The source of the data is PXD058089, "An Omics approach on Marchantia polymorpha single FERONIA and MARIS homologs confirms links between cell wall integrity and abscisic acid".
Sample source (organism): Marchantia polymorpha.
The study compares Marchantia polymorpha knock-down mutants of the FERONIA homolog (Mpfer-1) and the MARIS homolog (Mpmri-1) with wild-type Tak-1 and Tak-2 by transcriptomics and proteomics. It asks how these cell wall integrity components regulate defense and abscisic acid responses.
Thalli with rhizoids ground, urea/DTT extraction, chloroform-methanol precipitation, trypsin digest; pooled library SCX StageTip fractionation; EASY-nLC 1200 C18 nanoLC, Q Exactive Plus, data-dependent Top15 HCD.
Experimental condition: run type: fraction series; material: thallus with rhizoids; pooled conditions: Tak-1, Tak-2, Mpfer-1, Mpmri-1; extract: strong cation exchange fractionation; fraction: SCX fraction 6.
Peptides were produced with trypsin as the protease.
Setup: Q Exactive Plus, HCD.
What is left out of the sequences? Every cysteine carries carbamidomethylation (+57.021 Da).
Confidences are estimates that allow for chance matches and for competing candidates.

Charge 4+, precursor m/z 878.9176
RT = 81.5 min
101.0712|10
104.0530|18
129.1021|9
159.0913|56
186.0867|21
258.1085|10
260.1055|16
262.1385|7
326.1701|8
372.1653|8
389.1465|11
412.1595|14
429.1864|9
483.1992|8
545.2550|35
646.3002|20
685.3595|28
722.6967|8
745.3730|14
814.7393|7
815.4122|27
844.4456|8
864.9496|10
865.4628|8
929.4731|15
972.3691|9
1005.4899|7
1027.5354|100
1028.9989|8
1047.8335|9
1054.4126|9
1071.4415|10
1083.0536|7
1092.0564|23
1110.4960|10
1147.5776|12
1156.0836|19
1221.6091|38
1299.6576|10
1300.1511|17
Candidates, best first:
1. ANWGADGDQGVMQEPVEVAAKEEEKVVTPGEDK, firm
Molecular formula: C149H234N40O56S; Monoisotopic mass: 3511.6413 Da; Precursor error: -0.0 ppm; Share of listed intensity explained: 94%; Backbone bonds with an ion: 17 of 32; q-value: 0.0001; Neutral mass: 3511.641 Da
Matched peaks: 101.0712 -> Q immonium | 104.0530 -> M immonium | 129.1021 -> y1-H2O | 159.0913 -> W immonium | 186.0867 -> b2 | 258.1085 -> internal QE | 260.1055 -> internal MQ | 262.1385 -> y2 | 326.1701 -> internal EPV | 372.1653 -> b3 | 389.1465 -> internal MQE | 412.1595 -> b4-NH3 | 429.1864 -> b4 | 483.1992 -> b5-NH3 | 545.2550 -> y5 | 646.3002 -> y6 | 685.3595 -> y19+++ | 745.3730 -> y7 | 814.7393 -> y22+++ | 815.4122 -> y15++ | 844.4456 -> y8 | 864.9496 -> y16++ | 929.4731 -> y17++ | 972.3691 -> b10 | 1027.5354 -> y19++ | 1047.8335 -> y30+++ | 1054.4126 -> b11-NH3 | 1071.4415 -> b11 | 1083.0536 -> y20-H2O++ | 1092.0564 -> y20++ | 1147.5776 -> y21-NH3++ | 1156.0836 -> y21++ | 1221.6091 -> y22++ | 1299.6576 -> y24++ | 1300.1511 -> y24++ isotope